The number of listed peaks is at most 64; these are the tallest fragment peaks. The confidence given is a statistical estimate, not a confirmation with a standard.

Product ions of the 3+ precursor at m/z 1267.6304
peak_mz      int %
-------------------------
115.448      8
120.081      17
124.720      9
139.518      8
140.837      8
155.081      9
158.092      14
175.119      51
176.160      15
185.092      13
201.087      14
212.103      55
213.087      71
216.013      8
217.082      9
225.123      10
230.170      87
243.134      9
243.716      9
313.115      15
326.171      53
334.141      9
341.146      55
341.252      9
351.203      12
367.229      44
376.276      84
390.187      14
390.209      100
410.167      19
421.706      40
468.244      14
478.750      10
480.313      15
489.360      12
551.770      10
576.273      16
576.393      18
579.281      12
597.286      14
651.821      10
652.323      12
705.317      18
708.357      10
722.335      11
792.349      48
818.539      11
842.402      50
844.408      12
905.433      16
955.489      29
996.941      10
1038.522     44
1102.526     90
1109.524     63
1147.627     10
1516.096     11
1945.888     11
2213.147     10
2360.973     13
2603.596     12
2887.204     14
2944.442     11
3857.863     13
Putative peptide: [TMT6plex]-HLSC[Carbamidomethyl]DLM[Oxidation]PNESIPDLAAELVQLGFISEADQSR (prob. 90%)
Error: +2.5 ppm; Share of listed intensity explained: 69%; Organism: Mus musculus; Residues whose order the peaks leave open: S3-D5, P8-L22, G23-F24, A28-D29, Q30-S31
Ion assignments: 175.119 [y1+] | 390.209 [y3+] | 576.273 [y5+] | 705.317 [y6+] | 792.349 [y7+] | 905.433 [y8+] | 1109.524 [y10+] | 367.229 [b1+] | 480.313 [b2+] | 842.402 [b5+] | 421.706 [b5++] | 955.489 [b6+] | 1102.526 [b7+] | 551.770 [b7++] | 158.092 [y1-NH3+] | 1038.522 [b7-CH4SO+] | 185.092 [PD-CO internal] | 201.087 [AE internal] | 212.103 [PN internal] | 213.087 [PD internal] | 217.082 [ES internal] | 225.123 [EL-H2O internal] | 243.134 [EL internal] | 326.171 [IPD internal] | 341.146 [PNE internal] | 468.244 [PDLAA internal] | 597.286 [PDLAAE internal] | 120.081 [imm(F)] | 230.170 [cleaved tag]

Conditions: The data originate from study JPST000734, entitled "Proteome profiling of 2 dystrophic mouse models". The sample analysed here came from Mus musculus. Protease: trypsin. Acquisition details: instrument Q Exactive, fragmentation HCD.